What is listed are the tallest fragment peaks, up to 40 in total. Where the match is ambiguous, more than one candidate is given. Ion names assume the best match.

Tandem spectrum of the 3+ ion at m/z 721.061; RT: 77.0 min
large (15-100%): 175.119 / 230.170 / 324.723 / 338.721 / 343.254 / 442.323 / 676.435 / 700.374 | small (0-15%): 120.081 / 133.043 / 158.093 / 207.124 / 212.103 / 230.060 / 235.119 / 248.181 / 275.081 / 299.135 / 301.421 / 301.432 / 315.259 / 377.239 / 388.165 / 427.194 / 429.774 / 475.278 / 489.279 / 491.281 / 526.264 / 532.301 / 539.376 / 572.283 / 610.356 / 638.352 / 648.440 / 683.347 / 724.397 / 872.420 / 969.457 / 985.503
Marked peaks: 175.119 y1 +R, 489.279 y4 +SQV, 700.374 y6 +PN, 872.420 y8 +GD, 985.503 y9 +L, 343.254 b1 +(+229.16)-I, 442.323 b2 +V, 539.376 b3 +P, 676.435 b4 +H, 338.721 b4^2+, 475.278 b6^2+ +IC(+57.02), 532.301 b7^2+ +N, 158.093 y1-17, 683.347 y6-17, 315.259 a1, 648.440 a4, 207.124 PH-28 internal, 212.103 PN internal, 235.119 PH internal, 275.081 C(+57.02)N internal, 299.135 PNS internal, 388.165 IC(+57.02)N internal, 427.194 PNSQ internal, 526.264 PNSQV internal, 133.043 immonium C(cam), 230.170 tag ion
Best candidate: (+229.16)-IVPHIC(+57.02)NLLGDPNSQVR
Est. probability: 99%
PTMs: a TMT 6/10/11-plex tag on the N-terminus and carbamidomethylation on C6
Calculated monoisotopic mass: 2160.1676 Da
Backbone bonds with an ion: 11 of 16
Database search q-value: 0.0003
Source protein: CLIP-associating protein 1 (Clasp1, Q80TV8)
Order not shown by the fragments: I5-C6, G10-D11, P12-N13, S14-V16

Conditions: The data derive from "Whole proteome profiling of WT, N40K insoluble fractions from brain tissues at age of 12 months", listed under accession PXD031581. The sample was obtained from Mus musculus. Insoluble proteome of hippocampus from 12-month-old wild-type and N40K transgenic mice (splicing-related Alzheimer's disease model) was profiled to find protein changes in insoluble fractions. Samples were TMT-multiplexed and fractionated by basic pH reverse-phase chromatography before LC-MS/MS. Sample conditions: run type: fraction series; material: hippocampus; time: 12 months of age; extract: RIPA-insoluble fraction (8 M urea, 2% SDS); tmt mix: wild type and N40K transgenic; fraction: 32. Proteolysis was carried out with trypsin. Instrument: Q Exactive HF (fragmentation by HCD).